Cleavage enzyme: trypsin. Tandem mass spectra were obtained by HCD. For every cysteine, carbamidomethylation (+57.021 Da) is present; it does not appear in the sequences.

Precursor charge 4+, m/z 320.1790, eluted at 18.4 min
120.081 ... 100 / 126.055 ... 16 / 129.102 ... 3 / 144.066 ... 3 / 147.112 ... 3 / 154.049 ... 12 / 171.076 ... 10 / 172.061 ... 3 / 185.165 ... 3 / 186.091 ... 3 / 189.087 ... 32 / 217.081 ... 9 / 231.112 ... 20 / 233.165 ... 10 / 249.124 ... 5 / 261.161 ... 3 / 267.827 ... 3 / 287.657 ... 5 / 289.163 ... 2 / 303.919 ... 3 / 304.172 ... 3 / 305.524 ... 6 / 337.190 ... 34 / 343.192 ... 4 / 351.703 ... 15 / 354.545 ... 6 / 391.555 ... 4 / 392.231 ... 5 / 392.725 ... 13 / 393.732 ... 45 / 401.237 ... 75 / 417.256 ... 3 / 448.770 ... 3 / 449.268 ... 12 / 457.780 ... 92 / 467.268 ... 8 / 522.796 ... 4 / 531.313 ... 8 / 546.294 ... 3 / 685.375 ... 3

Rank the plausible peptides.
{"SEFLVRENRK": "99%"}

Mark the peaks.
{"immonium F": 120.081, "y1-H2O": 129.102, "y1": 147.112, "a2": 189.087, "b2": 217.081, "internal-FL-CO": 233.165, "internal-FL": 261.161, "y6(3+)": 267.827, "y7(3+)": 305.524, "y5-NH3(2+)": 343.192, "y5(2+)": 351.703, "y8(3+)": 354.545, "y6-H2O(2+)": 392.231, "y6-NH3(2+)": 392.725, "y6(2+)": 401.237, "y3": 417.256, "y7-H2O(2+)": 448.770, "y7-NH3(2+)": 449.268, "y7(2+)": 457.780, "y8-NH3(2+)": 522.796, "y8(2+)": 531.313, "y4": 546.294, "y5-NH3": 685.375}

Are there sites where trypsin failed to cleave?
It contains 2, located after R6 and R9.

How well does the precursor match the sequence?
m/z calculated: 320.1795. Resulting error: -1.5 ppm.